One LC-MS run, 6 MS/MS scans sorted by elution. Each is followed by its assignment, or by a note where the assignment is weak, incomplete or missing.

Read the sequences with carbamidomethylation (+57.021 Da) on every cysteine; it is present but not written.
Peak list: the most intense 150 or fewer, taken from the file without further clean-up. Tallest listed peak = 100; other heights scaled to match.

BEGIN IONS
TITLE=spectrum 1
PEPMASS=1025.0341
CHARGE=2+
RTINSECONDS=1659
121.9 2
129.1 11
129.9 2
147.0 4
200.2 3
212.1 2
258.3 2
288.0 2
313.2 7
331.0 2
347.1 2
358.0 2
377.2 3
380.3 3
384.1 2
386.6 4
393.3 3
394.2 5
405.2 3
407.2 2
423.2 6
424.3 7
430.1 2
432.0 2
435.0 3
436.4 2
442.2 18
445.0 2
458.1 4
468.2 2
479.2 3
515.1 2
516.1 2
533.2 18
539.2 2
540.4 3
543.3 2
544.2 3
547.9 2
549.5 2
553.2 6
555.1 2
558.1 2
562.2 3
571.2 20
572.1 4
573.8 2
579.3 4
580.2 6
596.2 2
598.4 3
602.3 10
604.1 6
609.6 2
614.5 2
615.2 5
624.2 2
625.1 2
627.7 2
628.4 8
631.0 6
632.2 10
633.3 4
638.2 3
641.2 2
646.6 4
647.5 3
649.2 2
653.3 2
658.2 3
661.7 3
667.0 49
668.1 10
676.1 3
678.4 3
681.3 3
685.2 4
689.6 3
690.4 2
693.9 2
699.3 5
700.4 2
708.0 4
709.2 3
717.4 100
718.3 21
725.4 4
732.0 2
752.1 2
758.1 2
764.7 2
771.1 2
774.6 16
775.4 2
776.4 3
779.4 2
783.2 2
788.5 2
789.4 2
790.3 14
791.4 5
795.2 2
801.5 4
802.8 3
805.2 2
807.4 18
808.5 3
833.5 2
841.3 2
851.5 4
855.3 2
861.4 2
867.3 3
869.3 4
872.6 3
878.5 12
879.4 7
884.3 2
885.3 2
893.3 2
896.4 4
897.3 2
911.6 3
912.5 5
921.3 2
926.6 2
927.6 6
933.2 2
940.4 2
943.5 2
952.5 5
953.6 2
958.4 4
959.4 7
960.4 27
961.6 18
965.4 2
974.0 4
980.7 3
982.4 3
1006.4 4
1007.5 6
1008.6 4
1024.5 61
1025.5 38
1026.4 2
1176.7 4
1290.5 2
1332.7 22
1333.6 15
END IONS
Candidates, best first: no confident match

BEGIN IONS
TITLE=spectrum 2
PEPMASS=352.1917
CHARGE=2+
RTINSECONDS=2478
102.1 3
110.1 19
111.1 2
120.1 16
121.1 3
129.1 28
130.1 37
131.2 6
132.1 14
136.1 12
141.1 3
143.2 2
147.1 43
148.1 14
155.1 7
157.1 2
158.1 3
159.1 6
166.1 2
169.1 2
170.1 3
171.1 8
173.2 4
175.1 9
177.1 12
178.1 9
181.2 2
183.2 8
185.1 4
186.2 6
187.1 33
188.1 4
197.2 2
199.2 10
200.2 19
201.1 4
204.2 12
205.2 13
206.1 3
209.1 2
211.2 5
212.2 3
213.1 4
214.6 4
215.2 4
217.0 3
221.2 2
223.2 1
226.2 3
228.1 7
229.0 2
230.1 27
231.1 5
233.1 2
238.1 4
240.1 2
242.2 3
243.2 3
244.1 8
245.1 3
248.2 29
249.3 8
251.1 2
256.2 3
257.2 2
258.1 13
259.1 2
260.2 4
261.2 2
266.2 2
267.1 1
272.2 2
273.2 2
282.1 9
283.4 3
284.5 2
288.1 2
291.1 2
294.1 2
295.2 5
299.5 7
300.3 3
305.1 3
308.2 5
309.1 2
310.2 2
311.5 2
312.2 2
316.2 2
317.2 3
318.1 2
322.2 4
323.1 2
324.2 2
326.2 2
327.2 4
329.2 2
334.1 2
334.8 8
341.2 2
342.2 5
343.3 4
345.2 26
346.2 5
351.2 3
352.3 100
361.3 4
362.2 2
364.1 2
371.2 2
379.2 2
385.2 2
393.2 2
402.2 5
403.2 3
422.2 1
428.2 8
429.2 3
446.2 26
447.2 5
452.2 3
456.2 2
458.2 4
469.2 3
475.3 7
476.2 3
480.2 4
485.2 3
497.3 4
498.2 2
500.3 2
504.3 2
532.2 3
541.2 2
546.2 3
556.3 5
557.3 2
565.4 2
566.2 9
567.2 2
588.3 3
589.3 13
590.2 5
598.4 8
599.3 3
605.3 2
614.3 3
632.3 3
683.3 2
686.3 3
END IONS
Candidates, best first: no peptide assigned

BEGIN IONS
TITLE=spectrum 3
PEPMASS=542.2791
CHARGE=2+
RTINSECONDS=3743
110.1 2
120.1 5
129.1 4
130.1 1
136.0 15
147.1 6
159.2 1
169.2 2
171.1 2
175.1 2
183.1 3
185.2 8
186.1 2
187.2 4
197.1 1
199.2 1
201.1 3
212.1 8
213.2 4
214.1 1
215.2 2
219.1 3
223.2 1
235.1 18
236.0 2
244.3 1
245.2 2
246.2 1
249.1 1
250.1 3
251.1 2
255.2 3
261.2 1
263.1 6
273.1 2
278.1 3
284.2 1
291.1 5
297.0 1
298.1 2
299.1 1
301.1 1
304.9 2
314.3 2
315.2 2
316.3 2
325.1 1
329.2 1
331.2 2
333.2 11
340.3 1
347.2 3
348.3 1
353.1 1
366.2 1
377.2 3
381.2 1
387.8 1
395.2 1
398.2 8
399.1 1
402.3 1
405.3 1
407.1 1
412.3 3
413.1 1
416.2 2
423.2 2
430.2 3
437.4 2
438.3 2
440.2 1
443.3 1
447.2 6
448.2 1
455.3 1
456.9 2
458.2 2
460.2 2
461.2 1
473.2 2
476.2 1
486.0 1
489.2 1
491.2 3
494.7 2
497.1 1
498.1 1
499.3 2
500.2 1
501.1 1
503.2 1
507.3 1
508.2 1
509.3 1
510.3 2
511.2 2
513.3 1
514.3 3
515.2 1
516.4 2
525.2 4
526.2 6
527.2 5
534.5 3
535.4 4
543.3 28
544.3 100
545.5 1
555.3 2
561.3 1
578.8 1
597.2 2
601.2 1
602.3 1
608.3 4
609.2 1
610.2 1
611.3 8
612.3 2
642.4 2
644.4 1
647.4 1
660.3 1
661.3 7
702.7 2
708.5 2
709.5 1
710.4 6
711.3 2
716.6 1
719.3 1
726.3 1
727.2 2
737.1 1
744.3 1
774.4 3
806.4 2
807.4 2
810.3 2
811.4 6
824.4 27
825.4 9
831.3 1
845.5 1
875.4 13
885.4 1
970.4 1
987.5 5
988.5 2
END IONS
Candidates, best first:
1. MAGSSGYGLLK 0.65
Ions assigned: y1 +K (147.1) | y4 +GLL (430.2) | y8 (824.4) | b4 (347.2) | b6 +SG (491.2) | y1-H2O (129.1) | y4-H2O (412.3) | y8-NH3 (807.4) | b2-H2O (185.2) | b4-H2O (329.2) | b5-H2O (416.2) | b6-H2O (473.2) | a2 (175.1) | Y immonium (136.0) | y8 iso1 (825.4)

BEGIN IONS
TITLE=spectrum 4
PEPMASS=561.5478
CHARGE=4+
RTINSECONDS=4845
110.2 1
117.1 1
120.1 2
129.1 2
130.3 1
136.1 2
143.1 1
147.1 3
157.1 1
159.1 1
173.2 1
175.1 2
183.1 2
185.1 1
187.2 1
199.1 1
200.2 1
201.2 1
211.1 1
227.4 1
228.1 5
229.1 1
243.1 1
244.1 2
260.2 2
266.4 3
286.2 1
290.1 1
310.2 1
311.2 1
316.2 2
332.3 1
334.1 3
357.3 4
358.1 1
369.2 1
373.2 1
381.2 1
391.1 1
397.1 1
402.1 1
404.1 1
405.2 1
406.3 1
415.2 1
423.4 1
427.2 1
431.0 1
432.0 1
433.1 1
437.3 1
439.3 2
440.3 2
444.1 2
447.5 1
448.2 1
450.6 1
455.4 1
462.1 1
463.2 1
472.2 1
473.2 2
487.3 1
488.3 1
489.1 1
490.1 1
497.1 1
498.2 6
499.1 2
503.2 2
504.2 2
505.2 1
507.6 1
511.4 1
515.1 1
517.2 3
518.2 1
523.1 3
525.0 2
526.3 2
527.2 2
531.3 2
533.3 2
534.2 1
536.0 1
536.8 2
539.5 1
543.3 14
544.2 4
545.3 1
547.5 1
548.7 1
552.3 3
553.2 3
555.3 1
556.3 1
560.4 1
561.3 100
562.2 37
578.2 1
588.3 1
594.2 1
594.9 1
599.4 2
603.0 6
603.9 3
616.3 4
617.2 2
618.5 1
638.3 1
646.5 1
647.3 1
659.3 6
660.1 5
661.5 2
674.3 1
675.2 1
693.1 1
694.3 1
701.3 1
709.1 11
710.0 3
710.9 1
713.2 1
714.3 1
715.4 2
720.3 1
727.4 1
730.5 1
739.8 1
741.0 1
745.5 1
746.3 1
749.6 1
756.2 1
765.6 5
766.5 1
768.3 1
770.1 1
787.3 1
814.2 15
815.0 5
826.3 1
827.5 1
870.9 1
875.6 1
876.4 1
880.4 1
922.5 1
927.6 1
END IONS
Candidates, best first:
1. VCENIPIVLCGNKVDIKDR at M+1 0.90
PTMs: only the fixed ones
Order not fixed by the main ion series: V1-C2, E3-N4, G11-K13, I16-K17
Ions assigned: y1 +R (175.1) | y2 +D (290.1) | y4 +IK (531.3) | y5 +D (646.5) | y6 +V (745.5) | y9²⁺ +GNK (523.1) | y10²⁺ +C (603.0) | y11²⁺ +L (659.3) | y12²⁺ +V (709.1) | y13²⁺ +I (765.6) | y14²⁺ +P (814.2) | y14³⁺ (543.3) | b2 +VC (260.2) | b4 +EN (503.2) | b5 +I (616.3) | b7 +PI (826.3) | b13²⁺ (749.6) | b5 iso1 (617.2) | b7 iso1 (827.5)

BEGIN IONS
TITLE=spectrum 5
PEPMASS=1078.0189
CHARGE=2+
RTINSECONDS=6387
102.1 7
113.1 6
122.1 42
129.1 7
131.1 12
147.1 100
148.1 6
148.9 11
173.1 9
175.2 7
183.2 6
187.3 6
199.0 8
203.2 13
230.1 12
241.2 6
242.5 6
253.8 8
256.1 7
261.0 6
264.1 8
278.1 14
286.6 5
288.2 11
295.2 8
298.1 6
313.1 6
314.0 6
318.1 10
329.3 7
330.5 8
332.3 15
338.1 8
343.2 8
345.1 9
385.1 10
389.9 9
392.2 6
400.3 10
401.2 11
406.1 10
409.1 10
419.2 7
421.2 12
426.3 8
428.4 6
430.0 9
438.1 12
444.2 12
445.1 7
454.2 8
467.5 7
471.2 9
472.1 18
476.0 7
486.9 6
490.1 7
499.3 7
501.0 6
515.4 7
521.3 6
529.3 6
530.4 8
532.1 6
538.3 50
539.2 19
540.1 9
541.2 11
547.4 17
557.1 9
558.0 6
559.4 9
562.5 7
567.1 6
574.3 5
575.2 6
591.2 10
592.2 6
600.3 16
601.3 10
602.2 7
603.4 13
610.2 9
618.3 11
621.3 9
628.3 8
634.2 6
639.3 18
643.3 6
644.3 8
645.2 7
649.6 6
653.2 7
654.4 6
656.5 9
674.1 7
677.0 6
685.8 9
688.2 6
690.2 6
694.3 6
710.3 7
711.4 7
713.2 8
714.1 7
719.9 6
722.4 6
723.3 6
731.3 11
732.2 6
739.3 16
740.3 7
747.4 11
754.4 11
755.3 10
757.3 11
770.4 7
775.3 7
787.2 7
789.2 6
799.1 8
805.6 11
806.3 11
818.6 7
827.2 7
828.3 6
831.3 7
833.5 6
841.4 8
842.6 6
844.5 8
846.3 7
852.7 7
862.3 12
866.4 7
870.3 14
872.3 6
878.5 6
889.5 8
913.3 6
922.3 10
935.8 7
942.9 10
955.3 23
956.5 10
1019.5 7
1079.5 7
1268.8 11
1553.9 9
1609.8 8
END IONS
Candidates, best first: not identified

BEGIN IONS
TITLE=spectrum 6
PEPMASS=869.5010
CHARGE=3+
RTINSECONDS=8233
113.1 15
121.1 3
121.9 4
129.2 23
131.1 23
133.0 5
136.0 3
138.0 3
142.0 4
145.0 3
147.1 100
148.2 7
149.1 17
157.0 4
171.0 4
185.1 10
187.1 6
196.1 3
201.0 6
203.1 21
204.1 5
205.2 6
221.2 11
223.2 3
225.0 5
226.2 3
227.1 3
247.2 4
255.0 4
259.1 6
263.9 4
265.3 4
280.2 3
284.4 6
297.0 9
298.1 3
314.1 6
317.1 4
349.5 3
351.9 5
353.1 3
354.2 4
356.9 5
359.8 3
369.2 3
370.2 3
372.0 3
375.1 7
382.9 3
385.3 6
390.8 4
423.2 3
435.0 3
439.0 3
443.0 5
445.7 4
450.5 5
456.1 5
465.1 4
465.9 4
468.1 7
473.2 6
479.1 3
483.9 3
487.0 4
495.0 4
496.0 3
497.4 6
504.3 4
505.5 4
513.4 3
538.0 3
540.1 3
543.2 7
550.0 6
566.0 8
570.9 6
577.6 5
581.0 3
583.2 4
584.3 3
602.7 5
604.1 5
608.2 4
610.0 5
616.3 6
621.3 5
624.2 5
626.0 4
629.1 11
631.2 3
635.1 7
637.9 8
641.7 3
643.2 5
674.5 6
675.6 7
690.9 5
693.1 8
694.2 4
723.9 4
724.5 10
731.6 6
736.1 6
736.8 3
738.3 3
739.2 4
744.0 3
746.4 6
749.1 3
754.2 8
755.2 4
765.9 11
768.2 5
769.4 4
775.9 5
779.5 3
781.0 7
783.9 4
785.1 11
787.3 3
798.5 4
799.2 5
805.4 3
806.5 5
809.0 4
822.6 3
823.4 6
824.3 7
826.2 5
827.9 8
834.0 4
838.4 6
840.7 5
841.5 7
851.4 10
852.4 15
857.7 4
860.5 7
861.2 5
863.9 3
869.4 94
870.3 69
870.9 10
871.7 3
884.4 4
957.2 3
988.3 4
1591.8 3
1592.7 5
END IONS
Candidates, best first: no reliable match

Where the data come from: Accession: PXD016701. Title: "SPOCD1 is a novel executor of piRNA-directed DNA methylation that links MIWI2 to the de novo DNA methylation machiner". In terms of species, the sample is from Mus musculus. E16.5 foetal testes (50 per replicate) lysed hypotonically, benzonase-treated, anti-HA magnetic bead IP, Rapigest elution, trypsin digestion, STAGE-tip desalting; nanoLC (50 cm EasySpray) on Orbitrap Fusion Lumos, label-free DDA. Experimental condition: material: foetal testis; time: embryonic day 16.5; genotype: wild type; treatment: benzonase; extract: anti-HA immunoprecipitation. enzyme=trypsin. MS2 spectra: HCD, acquired on Orbitrap Fusion Lumos. The fragment scans are low resolution (about ±0.5 m/z).